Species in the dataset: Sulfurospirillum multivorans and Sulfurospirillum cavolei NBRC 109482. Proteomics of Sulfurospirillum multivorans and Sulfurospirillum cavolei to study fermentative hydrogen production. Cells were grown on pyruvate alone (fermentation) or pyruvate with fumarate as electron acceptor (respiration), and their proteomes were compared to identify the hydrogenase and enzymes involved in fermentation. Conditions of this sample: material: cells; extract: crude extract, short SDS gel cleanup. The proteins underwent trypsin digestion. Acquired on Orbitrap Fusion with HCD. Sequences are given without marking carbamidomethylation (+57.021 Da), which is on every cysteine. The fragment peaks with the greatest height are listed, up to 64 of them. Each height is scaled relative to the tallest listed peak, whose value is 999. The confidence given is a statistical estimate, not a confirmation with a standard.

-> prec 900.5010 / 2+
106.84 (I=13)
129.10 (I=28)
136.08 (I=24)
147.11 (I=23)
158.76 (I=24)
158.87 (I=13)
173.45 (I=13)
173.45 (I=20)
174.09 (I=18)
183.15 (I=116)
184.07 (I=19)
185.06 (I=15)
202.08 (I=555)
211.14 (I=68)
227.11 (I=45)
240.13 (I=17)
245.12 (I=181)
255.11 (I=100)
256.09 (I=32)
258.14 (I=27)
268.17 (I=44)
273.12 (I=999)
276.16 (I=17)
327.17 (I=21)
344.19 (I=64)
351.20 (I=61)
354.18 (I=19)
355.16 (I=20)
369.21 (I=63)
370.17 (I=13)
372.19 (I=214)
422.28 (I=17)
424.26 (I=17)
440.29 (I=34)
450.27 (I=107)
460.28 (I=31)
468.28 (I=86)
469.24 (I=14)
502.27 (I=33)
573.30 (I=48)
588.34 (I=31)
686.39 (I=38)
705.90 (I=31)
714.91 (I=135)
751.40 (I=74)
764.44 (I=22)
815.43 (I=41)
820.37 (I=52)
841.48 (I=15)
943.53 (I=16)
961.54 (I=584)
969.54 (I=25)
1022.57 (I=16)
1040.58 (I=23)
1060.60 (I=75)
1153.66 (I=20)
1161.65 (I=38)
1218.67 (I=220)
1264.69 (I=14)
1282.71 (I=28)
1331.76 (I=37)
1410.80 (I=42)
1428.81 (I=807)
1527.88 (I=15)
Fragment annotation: 273.12 [b3], 1428.81 [y13], 961.54 [y8], 202.08 [b2], 1218.67 [y11], 372.19 [b4], 245.12 [a3], 714.91 [y13^2+], 183.15 [int(PI-CO)], 255.11 [b3-H2O], 468.28 [int(PIGTV)], 1060.60 [y9], 751.40 [y6], 211.14 [int(PI)], 344.19 [a4], 369.21 [int(PIGT)], 573.30 [int(PIYQA)], 268.17 [int(AVP)], 1410.80 [y13-H2O], 1161.65 [y10], 686.39 [int(PIYQAL)], 1331.76 [y12], 502.27 [int(PIYQ)], 256.09 [b3-NH3], 705.90 [y13-H2O^2+], 588.34 [y5], 460.28 [y4], 129.10 [y1-H2O], 258.14 [y2-H2O], 136.08 [imm(Y)], 147.11 [y1], 764.44 [y14^2+], 355.16 [b4-NH3], 184.07 [b2-H2O], 354.18 [b4-H2O], 174.09 [a2], 276.16 [y2], 943.53 [y8-H2O], 1527.88 [y14], 185.06 [b2-NH3], 469.24 [b5]
Peptide matches:
1. NSAVPIGTVPIYQALEK: near certain
Mods: none
Elemental formula: C82H134N20O25
Precursor mass error: +2.5 ppm
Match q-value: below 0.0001
Neutral mass: 1798.987 Da
Order not shown by the fragments: N1-S2, P10-I11, A14-L15